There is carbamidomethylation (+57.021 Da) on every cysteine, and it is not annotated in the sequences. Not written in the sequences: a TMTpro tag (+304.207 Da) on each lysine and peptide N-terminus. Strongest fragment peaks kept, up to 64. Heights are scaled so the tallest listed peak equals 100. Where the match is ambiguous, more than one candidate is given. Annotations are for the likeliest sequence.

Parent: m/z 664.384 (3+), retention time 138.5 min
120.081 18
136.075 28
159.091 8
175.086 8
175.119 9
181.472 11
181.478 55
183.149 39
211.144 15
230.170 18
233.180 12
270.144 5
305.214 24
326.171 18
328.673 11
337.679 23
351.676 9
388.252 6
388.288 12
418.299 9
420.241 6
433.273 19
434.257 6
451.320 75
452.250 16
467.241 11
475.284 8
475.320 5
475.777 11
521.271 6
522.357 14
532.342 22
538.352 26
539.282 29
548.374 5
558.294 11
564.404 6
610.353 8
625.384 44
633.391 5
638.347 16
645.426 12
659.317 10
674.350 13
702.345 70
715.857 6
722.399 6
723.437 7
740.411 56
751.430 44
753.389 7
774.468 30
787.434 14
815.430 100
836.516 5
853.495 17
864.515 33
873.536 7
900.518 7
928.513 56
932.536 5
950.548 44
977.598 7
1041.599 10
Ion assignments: 451.320 [y1]; 538.352 [y2]; 625.384 [y3]; 740.411 [y4]; 853.495 [y5]; 950.548 [y6]; 475.777 [y6++]; 452.250 [b1]; 539.282 [b2]; 702.345 [b3]; 815.430 [b4]; 928.513 [b5]; 1041.599 [b6]; 722.399 [y4-H2O]; 932.536 [y6-H2O]; 475.284 [b2-CH4SO]; 521.271 [b2-H2O]; 638.347 [b3-CH4SO]; 751.430 [b4-CH4SO]; 864.515 [b5-CH4SO]; 977.598 [b6-CH4SO]; 674.350 [a3]; 787.434 [a4]; 900.518 [a5]; 183.149 [int(LP-CO)]; 211.144 [int(LP)]; 326.171 [int(PLD)]; 136.075 [immonium Y]; 305.214 [whole tag]
Proposed peptides:
- M[Oxidation]SYLLLPLDSSK - 99%
Modifications: oxidation on M1
Molecular formula: C78[13C]14H153N15[15N]4O26S
Intensity explained: 67%
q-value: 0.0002

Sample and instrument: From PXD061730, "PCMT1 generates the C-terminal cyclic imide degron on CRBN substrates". The study's record names Homo sapiens and Mus musculus. Experimental condition: run type: fraction series; material: hippocampus; tmt channels: wild type and Crbn knockout mice (4 each); fraction: 10. The proteins underwent trypsin digestion. Run on Orbitrap Eclipse, fragmented with HCD.